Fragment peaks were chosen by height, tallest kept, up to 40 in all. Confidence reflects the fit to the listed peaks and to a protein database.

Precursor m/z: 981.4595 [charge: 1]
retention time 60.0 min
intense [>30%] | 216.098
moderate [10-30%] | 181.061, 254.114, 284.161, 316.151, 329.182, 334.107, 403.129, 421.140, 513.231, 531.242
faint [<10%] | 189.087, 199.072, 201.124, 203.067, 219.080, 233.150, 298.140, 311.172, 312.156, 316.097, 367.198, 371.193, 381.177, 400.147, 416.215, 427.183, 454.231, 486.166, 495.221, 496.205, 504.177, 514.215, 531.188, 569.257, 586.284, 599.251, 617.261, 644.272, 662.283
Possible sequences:
1. SQISDMSTL 0.99
Modified residues: none
Molecular formula: C39H68N10O17S
Monoisotopic mass: 980.4485 Da
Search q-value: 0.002
Source protein: Alpha-catulin (CTNNAL1, Q9UBT7)
Taxon: Homo sapiens
Order not fixed by the main ion series: S1-Q2, T8-L9
Annotated peaks: 189.087 internal ST, 201.124 internal IS, 203.067 internal SD, 216.098 b2, 219.080 internal MS, 233.150 y2, 298.140 internal ISD-H2O, 316.097 internal SDM-H2O, 316.151 internal ISD, 329.182 b3, 334.107 internal SDM, 416.215 b4, 421.140 internal SDMS, 513.231 b5-H2O, 514.215 b5-NH3, 531.242 b5, 644.272 b6-H2O, 662.283 b6

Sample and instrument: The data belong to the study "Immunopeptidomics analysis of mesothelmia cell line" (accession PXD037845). The sample was sourced from Homo sapiens. The peptides were not produced by a protease digestion step. Acquisition was done on Orbitrap Fusion.